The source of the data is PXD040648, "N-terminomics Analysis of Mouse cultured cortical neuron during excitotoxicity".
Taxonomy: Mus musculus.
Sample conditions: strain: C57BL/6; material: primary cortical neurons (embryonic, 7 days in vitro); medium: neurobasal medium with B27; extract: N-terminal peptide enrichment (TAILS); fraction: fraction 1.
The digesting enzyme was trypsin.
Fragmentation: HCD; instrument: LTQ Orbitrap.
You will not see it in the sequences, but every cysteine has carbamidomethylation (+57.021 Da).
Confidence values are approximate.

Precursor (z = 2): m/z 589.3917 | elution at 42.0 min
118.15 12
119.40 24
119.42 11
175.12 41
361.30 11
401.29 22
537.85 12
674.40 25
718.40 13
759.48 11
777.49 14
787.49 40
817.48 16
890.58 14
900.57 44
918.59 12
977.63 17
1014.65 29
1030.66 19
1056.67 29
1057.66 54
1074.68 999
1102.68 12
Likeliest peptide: (+32.06)-APK(+32.06)VTSELLR
Confidence: high
Modified residues: a deuterated dimethyl label on the N-terminus and a deuterated dimethyl label on K3
Chemical formula: C53H88[2H]8N14O15
Precursor mass error: +0.6 ppm
Share of listed intensity explained: 86%
Bonds covered: 7 of 9
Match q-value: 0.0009
Peaks accounted for:
118.15 12 ?
119.40 24 ?
119.42 11 ?
175.12 41 y1
361.30 11 b3
401.29 22 y3
537.85 12 y9²⁺
674.40 25 PK(+32.06)VTSE internal
718.40 13 y6
759.48 11 b7-H2O
777.49 14 b7
787.49 40 ?
817.48 16 y7
890.58 14 b8
900.57 44 ?
918.59 12 ?
977.63 17 y8
1014.65 29 ?
1030.66 19 ?
1056.67 29 y9-H2O
1057.66 54 y9-NH3
1074.68 999 y9
1102.68 12 ?